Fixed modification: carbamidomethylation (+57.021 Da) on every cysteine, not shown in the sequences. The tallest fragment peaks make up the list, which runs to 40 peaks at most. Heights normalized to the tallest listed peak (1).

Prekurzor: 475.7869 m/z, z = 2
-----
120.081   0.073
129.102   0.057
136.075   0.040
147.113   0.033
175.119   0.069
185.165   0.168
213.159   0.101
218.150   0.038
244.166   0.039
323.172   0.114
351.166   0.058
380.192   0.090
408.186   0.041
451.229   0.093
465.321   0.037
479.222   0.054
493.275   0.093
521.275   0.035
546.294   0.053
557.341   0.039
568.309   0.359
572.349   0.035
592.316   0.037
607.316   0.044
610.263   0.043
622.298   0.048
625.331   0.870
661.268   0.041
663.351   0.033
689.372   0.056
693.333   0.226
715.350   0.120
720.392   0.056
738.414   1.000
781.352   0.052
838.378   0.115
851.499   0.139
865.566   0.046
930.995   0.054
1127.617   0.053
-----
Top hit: VLLGPN(-nh3)GVAK (fair)
Ions assigned:
mz,ion
147.11,y1 +K
218.15,y2 +A
568.31,y6
625.33,y7 +G
738.41,y8 +L
851.50,y9 +L
213.16,b2 +VL
129.10,y1-18
185.17,a2
351.17,int. PN(-nh3)GV

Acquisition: The sample originates from Chlamydomonas reinhardtii. The sample: material: cells, membrane-enriched pellet; treatment: UV-B; time: 16 h; medium: High Salt Medium. Proteins were proteolysed with trypsin. The data come from Q Exactive HF.